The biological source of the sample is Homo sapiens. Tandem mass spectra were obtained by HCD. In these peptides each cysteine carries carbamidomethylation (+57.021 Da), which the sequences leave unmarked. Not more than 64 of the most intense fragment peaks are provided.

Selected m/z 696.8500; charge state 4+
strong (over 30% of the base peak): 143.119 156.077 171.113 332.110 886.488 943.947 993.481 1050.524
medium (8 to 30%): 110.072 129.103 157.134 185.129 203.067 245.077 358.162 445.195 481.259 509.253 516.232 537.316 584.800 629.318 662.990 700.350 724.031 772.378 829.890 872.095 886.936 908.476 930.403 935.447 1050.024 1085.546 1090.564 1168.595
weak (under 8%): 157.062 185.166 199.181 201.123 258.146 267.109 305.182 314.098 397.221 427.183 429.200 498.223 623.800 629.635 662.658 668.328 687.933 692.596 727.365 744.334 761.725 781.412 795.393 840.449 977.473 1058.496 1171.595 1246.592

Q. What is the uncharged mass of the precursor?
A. The m/z less the proton mass (1.00728), all multiplied by 4, is 2783.371 Da.

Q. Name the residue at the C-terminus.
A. H, that is, histidine.

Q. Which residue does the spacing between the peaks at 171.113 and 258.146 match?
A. The peaks are 87.033 apart, matching serine (S) with residue mass 87.032.

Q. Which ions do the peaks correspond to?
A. [(156.077, "y1+"), (397.221, "y3+"), (744.334, "y6+"), (930.403, "y8+"), (1058.496, "y9+"), (772.378, "y13++"), (829.890, "y14++"), (943.947, "y16++"), (629.635, "y16+++"), (993.481, "y17++"), (662.658, "y17+++"), (1050.024, "y18++"), (700.350, "y18+++"), (1085.546, "y19++"), (724.031, "y19+++"), (761.725, "y20+++"), (872.095, "y23+++"), (171.113, "b2+"), (258.146, "b3+"), (267.109, "y2-NH3+"), (668.328, "b7-H2O+"), (781.412, "b8-H2O+"), (143.119, "a2+"), (692.596, "p-NH3++++"), (157.134, "LA-CO internal"), (185.129, "LA internal"), (201.123, "LS internal"), (203.067, "SD internal"), (245.077, "DE internal"), (314.098, "SDE-H2O internal"), (332.110, "SDE internal"), (358.162, "DEL internal"), (429.200, "DELA internal"), (445.195, "LSDE internal"), (110.072, "immonium H"), (662.990, "y17+++ 13C"), (1050.524, "y18++ 13C")]

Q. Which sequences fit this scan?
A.
  GLSDELALVDLDEDKLKGETMDLQH - almost certain, 99%

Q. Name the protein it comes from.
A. L-lactate dehydrogenase A-like 6B (LDHAL6B, Q9BYZ2), residues 92 to 116.

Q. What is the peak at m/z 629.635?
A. The peak at m/z 629.635 is the ion y16+++, which here means the last 16 residues (DLDEDKLKGETMDLQH), charge 3+.

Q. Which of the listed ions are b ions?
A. b2 and b3.